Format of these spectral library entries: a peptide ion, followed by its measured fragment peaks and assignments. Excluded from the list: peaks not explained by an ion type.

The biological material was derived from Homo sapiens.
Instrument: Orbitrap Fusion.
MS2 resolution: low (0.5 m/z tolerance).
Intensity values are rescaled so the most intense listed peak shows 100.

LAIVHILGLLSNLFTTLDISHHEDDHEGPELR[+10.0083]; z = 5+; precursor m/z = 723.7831
[185.06,61] = y1 or b2
[298.18,54] = y2 or b3
[534.30,39] = b5
[581.29,54] = y5
[647.39,35] = b6
[670.91,40] = y17^3
[672.22,72] = y11^2
[704.46,92] = y18^3
[710.42,30] = y6
[760.37,24] = b7
[817.47,77] = b8
[818.47,45] = b8 M+1
[847.36,69] = y7
[898.57,100] = y15^2
[930.56,92] = b9
[931.59,37] = b9 M+1
[955.04,57] = y16^2
[1005.63,95] = y17^2
[1056.15,84] = y18^2
[1129.76,50] = y19^2
ID confidence: very high

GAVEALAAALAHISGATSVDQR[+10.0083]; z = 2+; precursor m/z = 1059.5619
[185.21,8] = y1
[228.18,8] = b3
[313.25,100] = y2
[329.17,9] = a4
[357.21,10] = b4
[400.26,7] = a5
[428.28,26] = y3 or b5
[513.30,11] = a6
[541.34,13] = b6
[584.32,8] = a7
[612.38,18] = b7
[613.36,8] = b7 M+1
[655.38,7] = a8
[683.40,21] = b8
[684.39,11] = b8 M+1
[754.42,32] = b9
[755.46,14] = b9 M+1
[789.71,9] = y16^2
[843.43,14] = y8
[867.52,9] = b10
[881.75,8] = y18^2
[930.46,49] = y9
[931.42,23] = y9 M+1
[1043.54,34] = y10
[1044.54,17] = y10 M+1
[1050.87,8] = precursor-H2O^2
[1075.57,12] = b12
[1076.56,10] = b12 M+1
[1180.54,69] = y11
[1181.52,41] = y11 M+1
[1188.64,12] = b13
[1189.60,10] = b13 M+1
[1251.57,59] = y12
[1252.56,43] = y12 M+1
[1364.63,36] = y13
[1365.65,31] = y13 M+1
[1435.68,37] = y14
[1436.64,30] = y14 M+1
[1506.68,31] = y15
[1507.68,32] = y15 M+1
[1577.72,29] = y16
[1578.71,32] = y16 M+1
ID confidence: very high

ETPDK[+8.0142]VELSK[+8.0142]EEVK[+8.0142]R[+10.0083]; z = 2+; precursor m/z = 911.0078
[185.10,15] = y1
[213.11,11] = b2-H2O
[231.14,3] = b2
[420.28,6] = y3
[549.39,9] = y4
[660.31,8] = b6-H2O or y5-H2O
[678.38,14] = y5 or b6
[689.99,31] = y11^2
[747.50,6] = y12^2
[787.04,9] = y13-H2O^2
[789.40,4] = b7-H2O
[796.04,100] = y13^2
[807.42,3] = b7
[814.45,5] = y6
[846.52,13] = y14^2
[883.57,5] = y7-H2O
[1014.57,23] = y8
[1015.58,7] = y8 M+1
[1143.62,52] = y9
[1144.70,21] = y9 M+1
[1242.68,35] = y10
[1243.66,14] = y10 M+1
[1378.67,14] = y11
[1379.64,5] = y11 M+1
[1493.82,5] = y12
[1590.82,6] = y13
[1591.72,4] = y13 M+1
ID confidence: very high

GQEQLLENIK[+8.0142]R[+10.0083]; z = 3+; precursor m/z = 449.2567
[169.03,55] = b2-NH3
[185.12,71] = y1
[274.82,11] = y4^2
[298.12,13] = b3-NH3
[303.24,13] = y2-H2O
[321.25,31] = y2
[395.80,34] = y6^2
[434.32,19] = y3
[531.30,13] = y4-NH3
[548.37,64] = y4
[660.35,19] = y5-NH3
[677.41,100] = y5
[678.37,23] = y5 M+1
[790.46,79] = y6
[791.42,21] = y6 M+1
[903.53,49] = y7
[904.53,17] = y7 M+1
ID confidence: very high

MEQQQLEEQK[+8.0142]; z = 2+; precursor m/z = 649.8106
[137.16,80] = y1-H2O
[155.10,54] = y1
[233.11,100] = a2
[243.15,21] = b2-H2O
[244.11,25] = b2-NH3
[261.08,60] = b2
[265.20,42] = y2-H2O
[283.21,46] = y2
[372.26,23] = b3-NH3
[389.19,39] = b3
[412.22,40] = y3
[500.23,21] = b4-NH3
[541.28,87] = y4
[628.32,19] = b5-NH3
[654.39,77] = y5
[655.34,24] = y5 M+1
[764.39,25] = y6-H2O
[782.41,56] = y6
[783.47,22] = y6 M+1
[892.50,28] = y7-H2O
[910.50,41] = y7
[1020.49,22] = y8-H2O
[1038.55,38] = y8
[1039.56,19] = y8 M+1
[1167.57,19] = y9
ID confidence: very high